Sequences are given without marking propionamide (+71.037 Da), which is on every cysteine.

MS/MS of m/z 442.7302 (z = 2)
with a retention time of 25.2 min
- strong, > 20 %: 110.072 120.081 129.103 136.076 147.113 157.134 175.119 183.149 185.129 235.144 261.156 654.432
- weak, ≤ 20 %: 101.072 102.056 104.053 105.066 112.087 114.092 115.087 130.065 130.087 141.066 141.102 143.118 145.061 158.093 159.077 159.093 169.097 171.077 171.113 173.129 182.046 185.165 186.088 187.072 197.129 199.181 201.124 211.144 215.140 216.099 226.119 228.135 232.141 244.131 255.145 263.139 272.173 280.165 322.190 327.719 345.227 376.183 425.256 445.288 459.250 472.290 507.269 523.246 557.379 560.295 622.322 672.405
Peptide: VYVFDNK
Reliability: secure
Not ruled out: none
Calculated monoisotopic mass: 883.4440 Da | Matched intensity: 33% | Backbone bonds with an ion: 5 of 6 | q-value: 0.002 | Measured neutral mass: 883.446 Da | Residues the ladder does not order: V1-Y2
Peak identities: imm F = 120.081, y1-H2O = 129.103, y1-NH3 = 130.087, imm Y = 136.076, y1 = 147.113, a2 = 235.144, y2-NH3 = 244.131, y2 = 261.156, b2 = 263.139, y3 = 376.183, y4 = 523.246, y5 = 622.322

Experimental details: Proteolysis: trypsin. Instrument for these spectra: Q Exactive.